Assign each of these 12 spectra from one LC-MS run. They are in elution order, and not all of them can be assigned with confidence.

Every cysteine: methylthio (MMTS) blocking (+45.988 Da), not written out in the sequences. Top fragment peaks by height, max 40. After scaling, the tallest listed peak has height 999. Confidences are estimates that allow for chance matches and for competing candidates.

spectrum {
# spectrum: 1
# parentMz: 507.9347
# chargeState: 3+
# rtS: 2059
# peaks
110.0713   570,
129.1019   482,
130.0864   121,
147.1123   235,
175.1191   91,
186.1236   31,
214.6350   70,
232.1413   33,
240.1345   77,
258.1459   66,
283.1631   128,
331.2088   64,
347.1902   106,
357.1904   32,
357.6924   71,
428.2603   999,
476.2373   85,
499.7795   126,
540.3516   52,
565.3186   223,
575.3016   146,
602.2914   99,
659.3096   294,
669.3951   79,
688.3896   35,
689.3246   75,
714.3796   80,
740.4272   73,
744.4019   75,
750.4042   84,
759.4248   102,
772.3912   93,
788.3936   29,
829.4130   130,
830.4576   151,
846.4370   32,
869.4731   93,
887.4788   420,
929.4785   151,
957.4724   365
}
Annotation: 175.12: y1 +R; 232.14: y2 +G; 331.21: y3 +V; 428.26: y4 +P; 214.64: y4^2; 565.32: y5 +H; 283.16: y5^2; 347.19: y6^2 +Q; 750.40: y7 +G; 602.29: b5; 659.31: b6 +G; 772.39: b7 +L; 829.41: b8 +G; 957.47: b9 +Q; 744.40: a7; 929.48: a9; 110.07: immonium H
Candidate sequences: {"RQTSEGLGQHPVGR": "near certain"}
Apparently also in the isolation window: KGAAIVEAEK (2+), giving 147.11: y1; 186.12: b2; 476.24: y4; 540.35: b6; 575.30: y5; 669.40: b7; 688.39: y6; 740.43: b8; 759.42: y7; 830.46: y8; 869.47: b9; 887.48: y9

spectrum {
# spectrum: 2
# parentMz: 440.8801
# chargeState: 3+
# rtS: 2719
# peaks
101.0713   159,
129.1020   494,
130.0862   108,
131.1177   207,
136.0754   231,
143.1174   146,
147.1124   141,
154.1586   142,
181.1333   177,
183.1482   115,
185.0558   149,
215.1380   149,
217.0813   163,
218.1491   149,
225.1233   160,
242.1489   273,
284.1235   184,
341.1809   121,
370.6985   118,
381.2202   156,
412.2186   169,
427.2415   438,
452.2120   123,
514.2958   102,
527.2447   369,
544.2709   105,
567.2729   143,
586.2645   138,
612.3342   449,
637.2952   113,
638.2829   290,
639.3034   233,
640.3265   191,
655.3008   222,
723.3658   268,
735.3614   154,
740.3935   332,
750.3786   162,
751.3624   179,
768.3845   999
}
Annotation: 147.11: y1 +K; 218.15: y2 +A; 381.22: y3 +Y; 567.27: y5 +DA; 735.36: y7 +PA; 586.26: b5; 129.10: y1-H2O; 130.09: y1-NH3; 136.08: immonium Y
Candidate sequences: {"DNKPMPADAYAK": "very likely"}

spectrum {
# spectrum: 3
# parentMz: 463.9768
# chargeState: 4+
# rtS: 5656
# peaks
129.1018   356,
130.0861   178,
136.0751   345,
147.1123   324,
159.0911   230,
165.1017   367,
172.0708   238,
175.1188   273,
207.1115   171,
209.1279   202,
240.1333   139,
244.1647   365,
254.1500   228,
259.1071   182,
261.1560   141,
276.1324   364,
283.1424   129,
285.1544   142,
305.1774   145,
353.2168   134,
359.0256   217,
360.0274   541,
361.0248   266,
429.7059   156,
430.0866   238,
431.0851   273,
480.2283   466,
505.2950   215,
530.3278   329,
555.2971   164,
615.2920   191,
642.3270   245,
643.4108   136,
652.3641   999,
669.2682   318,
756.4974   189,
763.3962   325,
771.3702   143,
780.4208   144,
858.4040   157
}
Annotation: 175.12: y1 +R; 555.30: y4 +HKD; 642.33: y5 +S; 771.37: y6 +E; 858.40: y7 +S; 429.71: y7^2; 480.23: y8^2 +T; 159.09: immonium W
Candidate sequences: {"WSVLSSSFTSESHKDR": "very likely"}

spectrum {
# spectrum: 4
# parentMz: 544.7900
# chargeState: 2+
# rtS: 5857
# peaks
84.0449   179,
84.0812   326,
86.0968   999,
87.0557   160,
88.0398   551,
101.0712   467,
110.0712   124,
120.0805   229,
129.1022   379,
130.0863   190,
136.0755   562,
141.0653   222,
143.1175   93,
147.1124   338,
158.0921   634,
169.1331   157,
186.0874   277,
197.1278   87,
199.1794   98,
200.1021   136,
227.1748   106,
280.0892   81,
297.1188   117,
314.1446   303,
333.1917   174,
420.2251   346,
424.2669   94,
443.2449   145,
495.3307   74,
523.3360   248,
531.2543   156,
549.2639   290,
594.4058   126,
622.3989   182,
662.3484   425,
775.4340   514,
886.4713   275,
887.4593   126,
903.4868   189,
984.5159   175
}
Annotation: 147.11: y1 +K; 333.19: y2 +W; 420.23: y3 +S; 549.26: y4 +E; 662.35: y5 +L; 775.43: y6 +L; 903.49: y7 +Q; 186.09: b2 +NA; 314.14: b3 +Q; 129.10: y1-H2O; 130.09: y1-NH3; 531.25: y4-H2O; 886.47: y7-NH3; 443.24: y7-H2O^2; 297.12: b3-NH3; 87.06: a1; 158.09: a2; 199.18: LL-CO internal; 200.10: AQ internal; 227.17: LL internal; 84.04: immonium E-H2O; 84.08: immonium K-NH3; 86.10: immonium L/I; 101.07: immonium Q
Candidate sequences: {"NAQLLESWK": "near certain"}

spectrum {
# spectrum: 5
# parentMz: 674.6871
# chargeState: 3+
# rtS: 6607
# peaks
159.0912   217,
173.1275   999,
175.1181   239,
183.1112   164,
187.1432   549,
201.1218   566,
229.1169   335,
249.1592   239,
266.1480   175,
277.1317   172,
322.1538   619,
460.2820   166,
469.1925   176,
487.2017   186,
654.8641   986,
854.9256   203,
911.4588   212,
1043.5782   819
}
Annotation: 175.12: y1 +R; 460.28: y4 +ATL; 1043.58: y10; 654.86: y13^2 +PPA; 229.12: b2 +LD; 487.20: b4 +EE; 469.19: b4-H2O; 201.12: a2; 266.15: PPA internal
Candidate sequences: {"LDEEVQPPAPSALSQATLR": "very likely"}

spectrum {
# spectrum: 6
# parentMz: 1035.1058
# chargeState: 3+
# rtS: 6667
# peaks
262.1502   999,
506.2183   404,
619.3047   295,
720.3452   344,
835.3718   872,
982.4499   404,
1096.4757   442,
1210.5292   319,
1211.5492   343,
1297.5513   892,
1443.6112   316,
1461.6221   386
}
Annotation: 262.15: y2 +SR; 506.22: y4 +ED; 619.30: y5 +I; 720.35: y6 +T; 835.37: y7 +D; 982.45: y8 +F; 1096.48: y9 +N; 1210.53: y10 +N; 1297.55: y11 +S; 1443.61: b12
Candidate sequences: {"EFHALEESENEQAEYSNNFDTIEDSR": "very likely"}

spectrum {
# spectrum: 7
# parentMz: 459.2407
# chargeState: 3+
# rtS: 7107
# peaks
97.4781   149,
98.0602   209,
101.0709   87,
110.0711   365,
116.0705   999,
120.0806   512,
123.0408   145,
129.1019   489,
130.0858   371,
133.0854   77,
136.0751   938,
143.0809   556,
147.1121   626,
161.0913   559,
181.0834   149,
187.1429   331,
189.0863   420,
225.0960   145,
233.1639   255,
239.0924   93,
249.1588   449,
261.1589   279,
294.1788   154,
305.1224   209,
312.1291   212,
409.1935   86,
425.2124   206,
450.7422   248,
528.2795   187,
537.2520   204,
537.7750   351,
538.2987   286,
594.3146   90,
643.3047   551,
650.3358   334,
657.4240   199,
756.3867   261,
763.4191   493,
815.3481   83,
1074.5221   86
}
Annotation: 147.11: y1 +K; 409.19: y3 +CL; 537.25: y4 +Q; 650.34: y5 +I; 763.42: y6 +L; 450.74: y7^2 +H; 537.78: y9^2 +SS; 594.31: y10^2 +I; 189.09: b2 +ST; 129.10: y1-H2O; 130.09: y1-NH3; 161.09: a2; 312.13: SSH internal; 425.21: ISSH internal; 101.07: immonium Q; 110.07: immonium H
Candidate sequences: {"STISSHLIQCLK": "near certain"}

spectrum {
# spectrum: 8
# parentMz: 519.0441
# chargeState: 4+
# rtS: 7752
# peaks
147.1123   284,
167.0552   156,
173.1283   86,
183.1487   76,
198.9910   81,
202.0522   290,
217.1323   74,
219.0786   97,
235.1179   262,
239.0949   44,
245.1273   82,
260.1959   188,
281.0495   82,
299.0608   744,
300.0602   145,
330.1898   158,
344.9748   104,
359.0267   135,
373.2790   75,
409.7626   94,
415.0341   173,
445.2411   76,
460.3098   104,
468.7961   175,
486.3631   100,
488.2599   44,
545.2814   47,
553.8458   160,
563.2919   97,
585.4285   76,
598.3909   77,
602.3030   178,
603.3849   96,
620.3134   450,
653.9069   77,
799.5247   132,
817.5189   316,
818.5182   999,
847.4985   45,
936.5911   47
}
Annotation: 147.11: y1 +K; 260.20: y2 +I; 373.28: y3 +L; 486.36: y4 +L; 585.43: y5 +V; 799.52: y7 +DV; 936.59: y8 +H; 468.80: y8^2; 553.85: y10^2 +GL; 603.38: y11^2 +V; 653.91: y12^2 +T; 235.12: b2 +HP; 563.29: b6; 620.31: b7 +G; 330.19: b3-H2O; 488.26: b5-H2O; 545.28: b6-H2O; 602.30: b7-H2O
Candidate sequences: {"HPLTGGGM(ox)TVGLHDVVLLIK": "near certain"}

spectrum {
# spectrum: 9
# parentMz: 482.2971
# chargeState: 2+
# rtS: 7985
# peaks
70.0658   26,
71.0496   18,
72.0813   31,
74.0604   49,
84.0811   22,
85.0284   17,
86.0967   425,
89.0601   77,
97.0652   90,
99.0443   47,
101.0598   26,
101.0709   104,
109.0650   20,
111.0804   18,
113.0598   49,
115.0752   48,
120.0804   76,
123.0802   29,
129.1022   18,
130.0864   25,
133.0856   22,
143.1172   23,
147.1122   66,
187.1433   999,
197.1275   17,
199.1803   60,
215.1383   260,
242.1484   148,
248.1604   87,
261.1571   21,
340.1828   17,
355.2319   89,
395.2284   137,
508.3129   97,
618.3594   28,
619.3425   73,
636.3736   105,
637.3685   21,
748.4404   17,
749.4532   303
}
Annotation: 147.11: y1 +K; 248.16: y2 +T; 395.23: y3 +F; 508.31: y4 +I; 636.37: y5 +Q; 749.45: y6 +L; 215.14: b2 +TL; 129.10: y1-H2O; 130.09: y1-NH3; 618.36: y5-H2O; 619.34: y5-NH3; 197.13: b2-H2O; 74.06: a1; 187.14: a2; 242.15: LQ internal; 261.16: IF internal; 355.23: LLQ internal; 84.08: immonium K-NH3; 86.10: immonium L/I; 101.07: immonium Q; 120.08: immonium F
Candidate sequences: {"TLLQIFTK": "near certain"}

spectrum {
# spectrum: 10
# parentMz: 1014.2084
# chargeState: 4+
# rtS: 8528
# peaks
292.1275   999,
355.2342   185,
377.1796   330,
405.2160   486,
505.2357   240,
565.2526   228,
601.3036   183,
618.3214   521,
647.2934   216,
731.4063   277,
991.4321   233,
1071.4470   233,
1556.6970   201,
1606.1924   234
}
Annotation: 647.29: y5; 991.43: y8 +NTE; 1556.70: y13; 377.18: b3 +NVY; 505.24: b4 +Q; 618.32: b5 +L; 731.41: b6 +L; 601.30: b5-NH3; 292.13: YQ internal; 355.23: QLL internal
Candidate sequences: {"NVYQLLIATDDTEYIKEEDDEIEEGHNTENQEEK": "toss-up"}

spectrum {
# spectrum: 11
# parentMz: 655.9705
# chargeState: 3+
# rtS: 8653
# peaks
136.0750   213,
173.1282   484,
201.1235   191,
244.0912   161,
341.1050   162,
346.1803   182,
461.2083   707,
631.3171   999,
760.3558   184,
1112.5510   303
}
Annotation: 346.18: y3 +NGR; 461.21: y4 +D; 631.32: y6 +GI; 760.36: y7 +E; 173.13: SL-CO internal; 201.12: SL internal; 244.09: EN internal
Candidate sequences: {"MSLQEFLENNEGIDNGR": "very likely"}

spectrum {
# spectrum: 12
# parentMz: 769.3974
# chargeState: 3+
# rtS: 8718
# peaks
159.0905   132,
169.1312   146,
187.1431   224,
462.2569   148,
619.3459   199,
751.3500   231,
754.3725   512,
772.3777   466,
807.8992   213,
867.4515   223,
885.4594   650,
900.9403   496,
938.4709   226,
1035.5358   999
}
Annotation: 462.26: y4; 938.47: y8; 1035.54: y9 +P; 772.38: b7; 885.46: b8 +I; 754.37: b7-H2O; 867.45: b8-H2O
Candidate sequences: {"KINDAETIIDGTPSELFDTVK": "very likely"}

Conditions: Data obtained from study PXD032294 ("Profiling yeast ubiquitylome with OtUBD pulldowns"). Taxonomy: Saccharomyces cerevisiae. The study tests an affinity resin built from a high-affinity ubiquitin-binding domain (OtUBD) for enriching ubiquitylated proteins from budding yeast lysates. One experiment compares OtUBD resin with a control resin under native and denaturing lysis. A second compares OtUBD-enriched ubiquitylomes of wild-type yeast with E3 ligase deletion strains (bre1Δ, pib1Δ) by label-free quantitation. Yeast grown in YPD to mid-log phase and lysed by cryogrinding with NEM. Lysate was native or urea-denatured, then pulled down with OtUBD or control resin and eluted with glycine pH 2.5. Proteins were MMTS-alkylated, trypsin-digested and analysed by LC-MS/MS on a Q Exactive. The sample: material: whole cell lysate, affinity pulldown eluate; medium: YPD; time: mid-exponential phase. Proteolysis was carried out with trypsin. Measurements were performed with Q Exactive as the instrument.